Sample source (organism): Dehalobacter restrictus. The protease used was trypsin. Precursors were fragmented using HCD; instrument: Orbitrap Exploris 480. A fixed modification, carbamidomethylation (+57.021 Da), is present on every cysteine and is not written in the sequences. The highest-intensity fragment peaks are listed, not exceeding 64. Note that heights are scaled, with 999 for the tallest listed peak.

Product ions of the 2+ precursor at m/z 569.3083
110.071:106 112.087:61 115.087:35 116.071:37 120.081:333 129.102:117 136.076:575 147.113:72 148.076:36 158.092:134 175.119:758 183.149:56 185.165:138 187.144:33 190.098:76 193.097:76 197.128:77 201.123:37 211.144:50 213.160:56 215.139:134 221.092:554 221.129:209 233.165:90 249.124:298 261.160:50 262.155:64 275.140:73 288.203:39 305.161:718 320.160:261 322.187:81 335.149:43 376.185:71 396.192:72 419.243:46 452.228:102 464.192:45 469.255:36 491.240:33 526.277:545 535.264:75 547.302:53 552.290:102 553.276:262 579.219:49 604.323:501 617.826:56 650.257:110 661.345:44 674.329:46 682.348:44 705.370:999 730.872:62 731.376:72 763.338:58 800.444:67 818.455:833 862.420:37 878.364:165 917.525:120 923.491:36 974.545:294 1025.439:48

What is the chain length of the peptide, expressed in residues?
Peptide length = 10 residues.

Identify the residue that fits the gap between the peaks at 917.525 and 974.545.
Here the gap is 57.020, a match for glycine (G) with its residue mass of 57.021.

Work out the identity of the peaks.
112.087: immonium R-17
136.076: immonium Y
158.092: y1-17
175.119: y1
185.165: VL-28 internal
187.144: LT-28 internal
193.097: a2
197.128: LT-18 internal
213.160: VL internal
215.139: LT internal
221.092: b2
288.203: y2
320.160: b3
419.243: y3
547.302: y4
604.323: y5
705.370: y6
800.444: y7-18
818.455: y7
917.525: y8
974.545: y9

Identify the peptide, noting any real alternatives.
YGVLTGQMIR
Confidence: confident, 99%